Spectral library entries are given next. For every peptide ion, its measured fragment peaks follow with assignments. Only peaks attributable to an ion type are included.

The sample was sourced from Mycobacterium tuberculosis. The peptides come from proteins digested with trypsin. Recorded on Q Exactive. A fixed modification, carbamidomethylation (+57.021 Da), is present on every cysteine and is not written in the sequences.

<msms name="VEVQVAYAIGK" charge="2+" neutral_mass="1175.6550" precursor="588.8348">
<peak_mz>129.102 201.123 204.133 229.119 388.253 622.357 721.433</peak_mz>
<i>41 100 38 85 21 22 20</i>
<assignment>"y(1)-H2O" "a(2)" "y(2)" "b(2)" "y(4)" "y(6)" "y(7)"</assignment>
</msms>
Confidence: 0.99

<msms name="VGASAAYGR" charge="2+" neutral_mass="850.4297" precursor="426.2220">
<peak_mz>129.102 136.075 157.097 158.092 175.120 228.136 395.203 466.242 537.283 624.312 695.347 752.374</peak_mz>
<i>29 34 88 17 34 14 19 49 33 57 33 100</i>
<assignment>"a(2)" "imm Y" "b(2)" "y(1)-NH3" "y(1)" "b(3)" "y(3)" "y(4)" "y(5)" "y(6)" "y(7)" "y(8)"</assignment>
</msms>
Confidence: 0.99